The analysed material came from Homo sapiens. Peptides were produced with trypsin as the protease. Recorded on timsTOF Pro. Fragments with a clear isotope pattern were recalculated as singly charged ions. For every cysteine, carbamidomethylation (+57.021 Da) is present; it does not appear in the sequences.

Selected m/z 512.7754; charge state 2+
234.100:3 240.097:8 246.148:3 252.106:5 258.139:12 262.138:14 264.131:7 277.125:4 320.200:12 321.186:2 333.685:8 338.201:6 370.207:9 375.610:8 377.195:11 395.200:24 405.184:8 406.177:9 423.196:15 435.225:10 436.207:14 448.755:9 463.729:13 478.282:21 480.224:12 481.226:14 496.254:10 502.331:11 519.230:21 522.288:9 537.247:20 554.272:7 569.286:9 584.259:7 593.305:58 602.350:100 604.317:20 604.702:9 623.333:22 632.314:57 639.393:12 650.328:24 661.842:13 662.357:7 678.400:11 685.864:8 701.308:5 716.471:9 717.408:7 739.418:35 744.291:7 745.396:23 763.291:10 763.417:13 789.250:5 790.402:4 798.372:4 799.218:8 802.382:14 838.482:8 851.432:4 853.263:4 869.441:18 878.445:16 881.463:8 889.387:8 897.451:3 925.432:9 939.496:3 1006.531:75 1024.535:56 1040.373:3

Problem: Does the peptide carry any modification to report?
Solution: Yes. Modification entry: deamidation on N9.

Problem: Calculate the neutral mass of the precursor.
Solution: Applying (m/z − 1.00728) × 2 yields 1023.536 Da.

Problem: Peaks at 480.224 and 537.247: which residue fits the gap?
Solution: The spacing comes out at 57.023. That corresponds to glycine (G), residue mass 57.021.

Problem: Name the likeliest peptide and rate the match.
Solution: EGVHGGLIN(deam)K
Conf.: good
Not ruled out: -

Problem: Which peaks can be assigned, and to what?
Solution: 262.138 (y2), 370.207 (y7²⁺), 405.184 (b4-H2O), 423.196 (b4), 480.224 (b5), 519.230 (b6-H2O), 537.247 (b6), 602.350 (y6), 632.314 (b7-H2O), 650.328 (b7), 739.418 (y7), 745.396 (b8-H2O), 763.417 (b8), 838.482 (y8), 878.445 (b9)

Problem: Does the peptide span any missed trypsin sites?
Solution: Missed sites: 0.